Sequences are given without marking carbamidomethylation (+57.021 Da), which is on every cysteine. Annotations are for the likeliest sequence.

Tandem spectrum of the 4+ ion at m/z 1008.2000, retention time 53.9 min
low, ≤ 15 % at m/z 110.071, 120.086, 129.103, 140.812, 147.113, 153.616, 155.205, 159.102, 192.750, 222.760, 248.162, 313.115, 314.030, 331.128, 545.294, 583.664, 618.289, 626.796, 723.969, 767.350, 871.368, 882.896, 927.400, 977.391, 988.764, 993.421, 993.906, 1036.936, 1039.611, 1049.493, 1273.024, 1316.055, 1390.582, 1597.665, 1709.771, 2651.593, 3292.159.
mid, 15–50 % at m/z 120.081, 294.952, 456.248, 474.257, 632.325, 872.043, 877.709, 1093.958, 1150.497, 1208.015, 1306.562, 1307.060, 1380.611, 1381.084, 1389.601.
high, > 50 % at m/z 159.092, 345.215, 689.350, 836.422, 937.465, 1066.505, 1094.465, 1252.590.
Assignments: y7 at 689.350 | y3 at 345.215 | y9 at 937.465 | y10 at 1066.505 | y11 at 1252.590 | immonium W at 159.092 | y8 at 836.422 | b20^2+ M+1 at 1094.465 | b21^2+ at 1150.497 | immonium F at 120.081 | b22^2+ at 1208.015 | b24-17^2+ at 1307.060 | y6 at 632.325 | b20^2+ at 1093.958 | y4 at 474.257 | y4-18 at 456.248 | b24-18^2+ at 1306.562 | b18^2+ at 993.421 | internal-DQS-18 at 313.115 | b19^2+ at 1036.936 | y5 at 545.294 | y10-17 at 1049.493 | y1 at 147.113 | y11^2+ at 626.796 | y11-17^2+ at 618.289 | b17-18^2+ at 927.400 | b21^3+ at 767.350 | internal-DQS at 331.128 | y2 at 248.162 | y1-18 at 129.103 | immonium H at 110.071
Proposed peptide: SPSEGHSYQNSGLDHFQNSNIDQSFWETFGSAEPTK selected as M+1
Est. probability: 80%
Other candidates: SPSEGHSYQNSGLDHFQNSNIDQ[Deamidated]SFWETFGSAEPTK [10%]
A deamidated peptide is hard to tell from a heavier isotope of the unmodified one.
Taxon: Homo sapiens; Neutral mass: 4028.771 Da (M+1 peak)

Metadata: Material from Homo sapiens was analysed. Fragmentation by HCD.